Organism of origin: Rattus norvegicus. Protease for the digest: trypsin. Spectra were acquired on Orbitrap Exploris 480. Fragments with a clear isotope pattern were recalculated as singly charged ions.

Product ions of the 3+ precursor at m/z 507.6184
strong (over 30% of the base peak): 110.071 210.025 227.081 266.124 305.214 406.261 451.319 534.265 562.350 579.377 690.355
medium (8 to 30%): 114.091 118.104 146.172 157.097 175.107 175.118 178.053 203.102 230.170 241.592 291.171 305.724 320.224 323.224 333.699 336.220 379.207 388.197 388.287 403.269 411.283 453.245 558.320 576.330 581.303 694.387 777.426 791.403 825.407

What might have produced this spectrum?
TTIHQLTM[Oxidation]QK[TMTpro], 99%

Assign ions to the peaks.
  451.319 y1 +K[TMTpro]
  579.377 y2 +Q
  203.102 b2 +TT
  453.245 b4 +IH
  581.303 b5 +Q
  694.387 b6 +L
  562.350 y2-NH3
  777.426 b7-H2O
  175.107 a2
  379.207 int(IHQ)
  110.071 Imm-H
  305.214 intact tag

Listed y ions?
y1 and y2.